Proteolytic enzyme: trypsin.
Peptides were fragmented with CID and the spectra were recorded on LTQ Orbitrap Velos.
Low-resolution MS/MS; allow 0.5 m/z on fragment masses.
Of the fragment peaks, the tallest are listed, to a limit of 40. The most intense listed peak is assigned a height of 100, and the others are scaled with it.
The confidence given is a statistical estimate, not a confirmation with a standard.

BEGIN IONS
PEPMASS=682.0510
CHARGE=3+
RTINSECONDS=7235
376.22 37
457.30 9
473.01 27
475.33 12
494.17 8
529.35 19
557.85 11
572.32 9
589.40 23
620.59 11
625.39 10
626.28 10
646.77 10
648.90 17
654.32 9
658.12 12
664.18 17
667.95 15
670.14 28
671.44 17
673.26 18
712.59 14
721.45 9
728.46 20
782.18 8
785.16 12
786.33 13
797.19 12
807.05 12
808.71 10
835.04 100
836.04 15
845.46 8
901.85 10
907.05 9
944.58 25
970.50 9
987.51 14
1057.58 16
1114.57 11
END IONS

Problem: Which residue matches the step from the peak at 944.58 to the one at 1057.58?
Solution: The observed gap, 113.00, agrees with the residue mass of leucine or isoleucine (L/I), 113.08.

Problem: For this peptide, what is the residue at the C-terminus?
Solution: Lysine [K].

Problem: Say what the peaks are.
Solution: 376.22 (y1+ +K[TMT6plex]), 475.33 (y2+ +V), 589.40 (y3+ +N), 987.51 (y6+ +GC[Nethylmaleimide]L), 494.17 (y6++), 457.30 (b2+ +[TMT6plex]-LN), 944.58 (b6+), 473.01 (b6++), 1057.58 (b7+ +I), 529.35 (b7++), 1114.57 (b8+ +G), 557.85 (b8++), 728.46 (b10++ +C[Nethylmaleimide]L), 835.04 (b12++ +NV), 572.32 (y3-NH3+), 970.50 (y6-NH3+)

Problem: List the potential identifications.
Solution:
* [TMT6plex]-LNPQDFIGC[Nethylmaleimide]LNVK[TMT6plex] [very high, 99%]

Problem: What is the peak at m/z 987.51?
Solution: For m/z 987.51, the assignment is y6+: the last 6 residues (GCLNVK), charge 1+.

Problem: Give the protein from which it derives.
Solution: Lipid transferase CIDEC (Cidec, P56198), residues 151 to 163.

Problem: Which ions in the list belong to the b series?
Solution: b2, b6, b7, b8, b10 and b12.

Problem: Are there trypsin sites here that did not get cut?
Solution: No, none.